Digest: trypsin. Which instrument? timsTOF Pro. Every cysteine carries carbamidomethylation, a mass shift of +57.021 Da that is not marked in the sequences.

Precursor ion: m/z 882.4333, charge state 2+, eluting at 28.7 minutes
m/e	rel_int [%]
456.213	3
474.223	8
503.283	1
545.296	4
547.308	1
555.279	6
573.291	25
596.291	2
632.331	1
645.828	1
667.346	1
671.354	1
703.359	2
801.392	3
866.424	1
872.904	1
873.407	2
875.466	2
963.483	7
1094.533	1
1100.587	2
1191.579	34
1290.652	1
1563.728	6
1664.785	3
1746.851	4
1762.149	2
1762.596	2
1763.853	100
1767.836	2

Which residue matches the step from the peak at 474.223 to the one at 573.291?
The gap amounts to 99.068; the matching residue is valine (V) at residue mass 99.068.

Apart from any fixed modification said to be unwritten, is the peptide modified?
No modification to report.

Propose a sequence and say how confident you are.
VTGTDVPMPYAENLEK, probability 99%

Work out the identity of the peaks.
b(5)-H2O (456.213), b(5) (474.223), y(4) (503.283), a(6) (545.296), b(6)-H2O (555.279), b(6) (573.291), y(10)++ (596.291), y(5) (632.331), y(11)++ (645.828), y(6) (703.359), b(8) (801.392), y(7) (866.424), p-H2O++ (873.407), y(8) (963.483), y(9) (1094.533), y(10) (1191.579), y(11) (1290.652), y(14) (1563.728), y(15) (1664.785), p (1763.853)